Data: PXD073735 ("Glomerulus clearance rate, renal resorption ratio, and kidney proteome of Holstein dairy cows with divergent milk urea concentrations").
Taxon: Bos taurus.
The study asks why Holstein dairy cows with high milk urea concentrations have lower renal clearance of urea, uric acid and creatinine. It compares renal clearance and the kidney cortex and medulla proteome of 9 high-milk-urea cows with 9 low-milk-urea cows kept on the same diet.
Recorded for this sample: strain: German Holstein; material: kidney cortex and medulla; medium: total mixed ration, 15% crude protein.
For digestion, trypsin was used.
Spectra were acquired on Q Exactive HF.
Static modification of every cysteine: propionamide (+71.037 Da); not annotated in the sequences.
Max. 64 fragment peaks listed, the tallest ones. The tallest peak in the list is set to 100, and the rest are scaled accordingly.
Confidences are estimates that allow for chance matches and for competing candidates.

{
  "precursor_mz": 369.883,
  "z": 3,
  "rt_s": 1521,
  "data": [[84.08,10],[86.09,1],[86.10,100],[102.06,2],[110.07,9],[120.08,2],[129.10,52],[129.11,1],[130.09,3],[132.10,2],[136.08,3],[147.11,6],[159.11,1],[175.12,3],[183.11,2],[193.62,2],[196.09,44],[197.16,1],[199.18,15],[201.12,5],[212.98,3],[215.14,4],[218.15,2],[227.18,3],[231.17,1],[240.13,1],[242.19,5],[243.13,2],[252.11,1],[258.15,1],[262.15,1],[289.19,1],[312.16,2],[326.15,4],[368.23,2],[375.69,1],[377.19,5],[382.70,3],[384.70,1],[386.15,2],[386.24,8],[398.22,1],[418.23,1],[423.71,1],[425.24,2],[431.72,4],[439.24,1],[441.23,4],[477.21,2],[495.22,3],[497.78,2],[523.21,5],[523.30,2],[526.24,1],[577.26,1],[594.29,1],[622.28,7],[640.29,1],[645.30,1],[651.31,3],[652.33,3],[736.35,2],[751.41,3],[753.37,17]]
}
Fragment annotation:
y1 +L	132.10
y2 +V	231.17
y3 +H	368.23
y6 +PCN	753.37
y6^2+	377.19
y7^2+ +K	441.23
y8^2+ +I	497.78
b2 +II	227.18
b7^2+	439.24
y6-17	736.35
b4-17^2+	218.15
a2	199.18
int(IK)	242.19
int(NH)	252.11
int(PCN)	386.15
int(PCNH)	523.21
int(PCNHV)	622.28
K-17 immonium	84.08
L/I immonium	86.10
H immonium	110.07
Matches:
1) IIKPCNHVL (prob. 80%)